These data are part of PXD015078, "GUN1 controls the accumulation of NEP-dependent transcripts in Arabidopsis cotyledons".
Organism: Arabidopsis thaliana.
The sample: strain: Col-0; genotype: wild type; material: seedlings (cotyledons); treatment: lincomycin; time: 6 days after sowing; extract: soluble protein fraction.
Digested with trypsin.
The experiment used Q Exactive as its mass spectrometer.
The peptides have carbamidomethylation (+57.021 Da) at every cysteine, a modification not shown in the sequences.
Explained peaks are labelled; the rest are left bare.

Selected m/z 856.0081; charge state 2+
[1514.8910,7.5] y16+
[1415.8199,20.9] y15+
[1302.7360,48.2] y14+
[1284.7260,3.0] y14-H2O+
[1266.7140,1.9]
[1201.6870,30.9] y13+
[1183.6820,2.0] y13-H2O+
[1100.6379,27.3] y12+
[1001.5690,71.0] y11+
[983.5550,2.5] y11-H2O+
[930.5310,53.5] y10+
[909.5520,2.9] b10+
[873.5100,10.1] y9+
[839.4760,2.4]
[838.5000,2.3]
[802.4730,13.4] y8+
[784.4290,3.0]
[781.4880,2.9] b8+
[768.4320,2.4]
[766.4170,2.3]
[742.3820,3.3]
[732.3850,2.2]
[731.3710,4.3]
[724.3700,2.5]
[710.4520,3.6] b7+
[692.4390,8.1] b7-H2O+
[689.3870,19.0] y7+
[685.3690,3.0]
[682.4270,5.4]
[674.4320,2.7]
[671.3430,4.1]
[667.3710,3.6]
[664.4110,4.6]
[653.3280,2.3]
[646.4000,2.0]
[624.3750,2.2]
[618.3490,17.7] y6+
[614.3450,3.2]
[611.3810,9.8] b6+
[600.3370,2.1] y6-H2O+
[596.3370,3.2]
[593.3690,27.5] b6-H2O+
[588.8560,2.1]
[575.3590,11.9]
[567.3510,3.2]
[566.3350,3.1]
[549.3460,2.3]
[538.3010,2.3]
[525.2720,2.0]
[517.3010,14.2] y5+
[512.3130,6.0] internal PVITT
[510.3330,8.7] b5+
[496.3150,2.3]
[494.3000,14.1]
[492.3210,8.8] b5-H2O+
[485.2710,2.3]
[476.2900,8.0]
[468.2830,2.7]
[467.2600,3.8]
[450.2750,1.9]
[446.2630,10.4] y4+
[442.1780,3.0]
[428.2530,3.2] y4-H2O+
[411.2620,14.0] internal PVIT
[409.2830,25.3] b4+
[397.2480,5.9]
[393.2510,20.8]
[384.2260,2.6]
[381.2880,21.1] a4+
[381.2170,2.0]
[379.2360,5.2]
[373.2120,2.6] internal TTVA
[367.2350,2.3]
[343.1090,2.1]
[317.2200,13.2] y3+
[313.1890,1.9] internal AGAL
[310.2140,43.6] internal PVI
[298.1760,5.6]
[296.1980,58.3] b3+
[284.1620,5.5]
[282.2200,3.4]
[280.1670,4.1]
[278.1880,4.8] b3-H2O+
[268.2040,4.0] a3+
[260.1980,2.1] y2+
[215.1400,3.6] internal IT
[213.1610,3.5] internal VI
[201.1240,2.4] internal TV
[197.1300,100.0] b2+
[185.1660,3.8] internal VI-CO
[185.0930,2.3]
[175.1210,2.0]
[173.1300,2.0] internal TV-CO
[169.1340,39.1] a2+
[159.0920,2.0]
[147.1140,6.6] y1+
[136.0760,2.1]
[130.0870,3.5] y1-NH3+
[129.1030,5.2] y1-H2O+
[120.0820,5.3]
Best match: VPVITTVAGALATAEGIK
Probability correct: 0.99
Mass error: +5.2 ppm; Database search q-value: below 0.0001; Observed mass: 1710.002 Da